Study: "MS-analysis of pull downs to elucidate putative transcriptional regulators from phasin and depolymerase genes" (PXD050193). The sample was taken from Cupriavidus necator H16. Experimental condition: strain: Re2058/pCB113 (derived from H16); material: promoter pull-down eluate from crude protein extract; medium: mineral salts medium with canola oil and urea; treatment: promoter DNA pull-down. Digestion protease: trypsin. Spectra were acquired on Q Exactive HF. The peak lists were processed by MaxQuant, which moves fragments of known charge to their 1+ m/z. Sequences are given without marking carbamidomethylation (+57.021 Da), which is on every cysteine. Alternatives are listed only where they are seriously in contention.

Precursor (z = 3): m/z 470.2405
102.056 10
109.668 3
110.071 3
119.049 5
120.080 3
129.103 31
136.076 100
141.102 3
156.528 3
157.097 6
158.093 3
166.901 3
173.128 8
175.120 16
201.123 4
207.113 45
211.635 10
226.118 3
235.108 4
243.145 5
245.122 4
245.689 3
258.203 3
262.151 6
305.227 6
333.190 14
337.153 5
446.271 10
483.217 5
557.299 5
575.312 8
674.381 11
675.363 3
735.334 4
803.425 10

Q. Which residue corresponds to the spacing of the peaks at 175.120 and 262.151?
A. The step is 87.031; serine (S) has residue mass 87.032 and matches it.

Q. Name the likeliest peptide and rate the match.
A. AYENKEVELASR
Probability: 99%

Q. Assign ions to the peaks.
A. 102.056 -> E immonium | 136.076 -> Y immonium | 158.093 -> y1-NH3 | 175.120 -> y1 | 207.113 -> a2 | 235.108 -> b2 | 243.145 -> int NK | 245.122 -> y2-NH3 | 262.151 -> y2 | 333.190 -> y3 | 446.271 -> y4 | 557.299 -> y5-H2O | 575.312 -> y5 | 674.381 -> y6 | 735.334 -> b6 | 803.425 -> y7

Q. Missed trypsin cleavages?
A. Total missed: 1 (after K5).